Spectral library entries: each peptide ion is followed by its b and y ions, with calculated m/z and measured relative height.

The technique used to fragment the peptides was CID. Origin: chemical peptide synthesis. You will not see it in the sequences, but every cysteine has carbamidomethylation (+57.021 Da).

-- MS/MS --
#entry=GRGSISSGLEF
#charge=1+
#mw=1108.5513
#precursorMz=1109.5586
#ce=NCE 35
mz	Abundance [%]	ion
358.183	1	b4
408.213	1	y3
465.234	1	y4
471.267	4	b5
552.266	1	y5
558.299	5	b6
639.298	4	y6
645.331	5	b7
702.353	7	b8
752.383	3	y7
815.437	10	b9
839.415	1	y8
896.436	1	y9
944.480	100	b10
1052.537	2	y10

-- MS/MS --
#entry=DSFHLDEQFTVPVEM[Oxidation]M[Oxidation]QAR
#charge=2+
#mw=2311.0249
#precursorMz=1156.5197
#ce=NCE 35
mz	Abundance [%]	ion
374.215	1	y3
487.194	4	b4
597.286	1	y10²⁺
600.278	7	b5
660.299	1	b11²⁺
668.285	4	y5
715.305	7	b6
758.359	1	b13²⁺
797.328	4	y6
799.371	2	y13²⁺
844.347	8	b7
896.396	3	y7
896.398	3	b15²⁺
913.427	5	y15²⁺
972.406	12	b8
981.956	5	y16²⁺
993.449	100	y8
1055.490	3	y17²⁺
1069.464	7	b18²⁺
1092.518	59	y9
1099.006	5	y18²⁺
1119.474	15	b9
1193.565	10	y10
1220.522	8	b10
1319.590	40	b11
1340.634	9	y11
1416.643	1	b12
1468.692	5	y12
1515.711	3	b13
1597.735	5	y13
1644.754	2	b14
1712.762	5	y14
1791.789	1	b15
1825.846	2	y15
1938.825	1	b16

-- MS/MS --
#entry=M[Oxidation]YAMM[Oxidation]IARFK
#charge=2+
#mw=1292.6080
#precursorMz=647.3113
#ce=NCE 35
mz	Abundance [%]	ion
294.181	16	y2
311.106	26	b2
382.143	35	b3
391.223	9	y6²⁺
450.282	20	y3
492.262	19	y8²⁺
513.184	13	b4
521.319	41	y4
574.258	26	b9²⁺
634.404	100	y5
773.303	10	b6
781.439	37	y6
844.340	14	b7
912.479	34	y7
983.516	31	y8
1000.441	11	b8
1146.580	21	y9
1147.510	22	b9